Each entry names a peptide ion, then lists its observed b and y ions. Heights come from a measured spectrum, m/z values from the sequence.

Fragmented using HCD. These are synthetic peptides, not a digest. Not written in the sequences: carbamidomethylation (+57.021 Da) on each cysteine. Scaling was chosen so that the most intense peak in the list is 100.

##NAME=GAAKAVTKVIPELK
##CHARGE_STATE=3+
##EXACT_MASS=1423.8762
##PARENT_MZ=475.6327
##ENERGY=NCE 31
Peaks
	129.066|16 (b2)
	147.113|32 (y1)
	200.103|5 (b3)
	243.650|5 (y4++)
	260.197|58 (y2)
	300.192|2 (y5++)
	328.198|5 (b4)
	349.726|2 (y6++)
	364.227|4 (b8++)
	389.239|3 (y3)
	399.235|12 (b5)
	413.761|28 (b9++)
	464.297|5 (y8++)
	470.303|18 (b10++)
	486.292|100 (y4)
	498.303|25 (b6)
	513.832|1 (y9++)
	518.829|2 (b11++)
	549.350|10 (y10++)
	583.351|15 (b12++)
	599.376|52 (y5)
	613.398|10 (y11++)
	639.893|4 (b13++)
	648.916|20 (y12++)
	698.445|28 (y6)
	727.446|10 (b8)
	826.515|9 (b9)
	927.587|3 (y8)
	939.599|5 (b10)
	1097.693|1 (y10)
END

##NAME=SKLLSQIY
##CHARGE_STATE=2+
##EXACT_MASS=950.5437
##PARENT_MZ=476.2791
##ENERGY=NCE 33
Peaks
	182.081|100 (y1)
	216.134|18 (b2)
	295.165|23 (y2)
	329.218|16 (b3)
	423.224|1 (y3)
	442.302|26 (b4)
	510.256|3 (y4)
	529.334|7 (b5)
	657.393|44 (b6)
	770.477|12 (b7)
END

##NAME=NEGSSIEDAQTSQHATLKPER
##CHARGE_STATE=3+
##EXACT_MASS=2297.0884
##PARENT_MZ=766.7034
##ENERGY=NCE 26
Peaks
	175.119|2 (y1)
	244.093|42 (b2)
	301.114|7 (b3)
	388.146|10 (b4)
	401.214|10 (y3)
	475.178|2 (b5)
	476.272|4 (y8++)
	529.309|2 (y4)
	583.817|4 (y10++)
	588.262|2 (b6)
	634.341|2 (y11++)
	698.371|5 (y12++)
	717.305|3 (b7)
	733.889|15 (y13++)
	743.441|2 (y6)
	791.403|23 (y14++)
	855.924|61 (y15++)
	912.466|23 (y16++)
	955.982|35 (y17++)
	999.498|21 (y18++)
	1028.009|100 (y19++)
	1092.530|2 (y20++)
END

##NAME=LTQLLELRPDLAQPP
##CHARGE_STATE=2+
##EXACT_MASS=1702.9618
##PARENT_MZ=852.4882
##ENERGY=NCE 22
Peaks
	116.071|3 (y1)
	213.123|100 (y2)
	341.182|1 (y3)
	343.198|2 (b3)
	456.282|2 (b4)
	569.366|2 (b5)
	682.401|2 (b12++)
	737.383|4 (y7)
	746.430|11 (b13++)
	794.956|5 (b14++)
	893.484|3 (y8)
	967.594|7 (b8)
	1006.568|2 (y9)
	1135.611|3 (y10)
	1248.695|2 (y11)
	1292.757|2 (b11)
	1363.794|5 (b12)
	1491.853|53 (b13)
END

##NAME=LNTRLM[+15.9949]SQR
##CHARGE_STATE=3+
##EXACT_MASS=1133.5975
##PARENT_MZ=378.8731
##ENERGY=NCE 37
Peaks
	175.119|100 (y1)
	228.134|7 (b2)
	269.126|14 (y4++)
	303.178|23 (y2)
	390.210|58 (y3)
	403.719|2 (y6++)
	485.283|9 (b4)
	511.264|14 (y8++)
	537.245|9 (y4)
	650.329|9 (y5)
END

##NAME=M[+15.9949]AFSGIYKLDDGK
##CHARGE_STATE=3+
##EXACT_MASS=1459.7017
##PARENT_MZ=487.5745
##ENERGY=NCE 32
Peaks
	147.113|13 (y1)
	204.134|100 (y2)
	219.080|18 (b2)
	319.161|36 (y3)
	338.187|10 (y6++)
	366.148|10 (b3)
	419.719|21 (y7++)
	434.188|26 (y4)
	476.261|7 (y8++)
	504.772|23 (y9++)
	510.202|3 (b5)
	547.272|72 (y5)
	548.288|67 (y10++)
	621.822|30 (y11++)
	623.286|2 (b6)
	657.340|16 (y12++)
	675.367|35 (y6)
	838.430|36 (y7)
	951.515|3 (y8)
	1008.536|7 (y9)
	1095.568|10 (y10)
END

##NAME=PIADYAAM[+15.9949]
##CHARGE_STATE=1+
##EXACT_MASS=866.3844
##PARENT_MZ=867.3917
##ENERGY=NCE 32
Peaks
	166.053|21 (y1)
	211.144|38 (b2)
	237.090|34 (y2)
	282.181|33 (b3)
	308.127|12 (y3)
	397.208|100 (b4)
	471.191|7 (y4)
	560.271|32 (b5)
	631.309|24 (b6)
	702.346|11 (b7)
END

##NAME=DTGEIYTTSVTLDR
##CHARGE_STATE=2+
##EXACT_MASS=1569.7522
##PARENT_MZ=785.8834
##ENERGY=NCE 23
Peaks
	175.119|3 (y1)
	217.082|20 (b2)
	274.103|43 (b3)
	290.146|3 (y2)
	403.146|60 (b4)
	403.230|4 (y3)
	504.278|17 (y4)
	516.230|37 (b5)
	528.272|2 (y9++)
	603.346|7 (y5)
	649.335|3 (y11++)
	677.846|11 (y12++)
	679.293|15 (b6)
	690.378|20 (y6)
	728.370|2 (y13++)
	780.341|7 (b7)
	791.426|27 (y7)
	881.389|4 (b8)
	892.473|57 (y8)
	1055.537|100 (y9)
	1168.621|34 (y10)
	1297.663|4 (y11)
	1354.685|9 (y12)
END

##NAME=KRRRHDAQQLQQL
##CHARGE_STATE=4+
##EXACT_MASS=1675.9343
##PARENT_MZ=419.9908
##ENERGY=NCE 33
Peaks
	132.102|15 (y1)
	260.160|2 (y2)
	283.835|2 (b6+++)
	350.201|15 (b8+++)
	367.736|2 (b5++)
	392.887|100 (b9+++)
	425.249|17 (b6++)
	430.581|27 (b10+++)
	460.768|2 (b7++)
	473.268|32 (b11+++)
	515.954|4 (b12+++)
	524.797|13 (b8++)
	588.826|47 (b9++)
	645.369|16 (b10++)
	709.398|6 (b11++)
END

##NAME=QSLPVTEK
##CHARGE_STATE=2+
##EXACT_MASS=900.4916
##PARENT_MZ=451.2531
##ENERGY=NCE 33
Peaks
	147.113|46 (y1)
	216.098|8 (b2)
	276.155|11 (y2)
	287.166|47 (y5++)
	329.182|5 (b3)
	377.203|51 (y3)
	476.271|19 (y4)
	573.324|100 (y5)
	686.408|13 (y6)
	773.440|10 (y7)
END